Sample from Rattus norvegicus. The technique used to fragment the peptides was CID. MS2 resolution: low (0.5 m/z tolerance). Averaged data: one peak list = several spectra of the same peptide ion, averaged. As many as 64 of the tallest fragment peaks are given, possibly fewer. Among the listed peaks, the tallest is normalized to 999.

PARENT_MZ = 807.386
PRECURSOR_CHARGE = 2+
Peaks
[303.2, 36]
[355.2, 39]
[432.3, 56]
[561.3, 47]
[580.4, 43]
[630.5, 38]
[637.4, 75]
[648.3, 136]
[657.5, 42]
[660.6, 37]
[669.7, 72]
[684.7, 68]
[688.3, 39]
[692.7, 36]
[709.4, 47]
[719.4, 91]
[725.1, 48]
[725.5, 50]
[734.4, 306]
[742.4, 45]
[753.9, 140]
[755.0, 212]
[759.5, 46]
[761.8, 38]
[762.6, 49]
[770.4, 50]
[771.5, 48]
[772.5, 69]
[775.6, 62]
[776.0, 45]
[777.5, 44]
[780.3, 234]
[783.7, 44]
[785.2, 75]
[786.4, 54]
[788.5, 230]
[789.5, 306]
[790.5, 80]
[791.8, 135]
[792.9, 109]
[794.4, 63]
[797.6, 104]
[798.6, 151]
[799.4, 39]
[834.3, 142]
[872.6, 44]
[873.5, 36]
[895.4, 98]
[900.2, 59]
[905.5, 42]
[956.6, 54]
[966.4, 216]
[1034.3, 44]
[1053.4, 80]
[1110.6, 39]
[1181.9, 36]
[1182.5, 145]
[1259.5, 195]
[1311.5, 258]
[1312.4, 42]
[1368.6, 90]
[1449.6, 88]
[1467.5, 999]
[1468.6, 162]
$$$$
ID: LLGAPQEADASEEGVQ (almost certain, 99%)
Modified residues: none
Formula: C67H108N18O28
Theoretical neutral mass: 1612.7580 Da
Bonds covered: 11 of 15
Protein: Cystatin-C (Cst3, P14841)
Residues: 29-44
Taxon: Rattus norvegicus
Matched peaks:
1467.5: b15
1311.5: b13
780.3: b8
966.4: b10
1259.5: y12
1468.6: b15 isotope
798.6: p-H2O++
1182.5: b12
834.3: y8
648.3: y6
895.4: b9
719.4: y7
1368.6: b14
1449.6: b15-H2O
1053.4: b11
432.3: y4
561.3: y5
709.4: b7
1034.3: y10
580.4: b6
1312.4: b13 isotope
355.2: b4
303.2: y3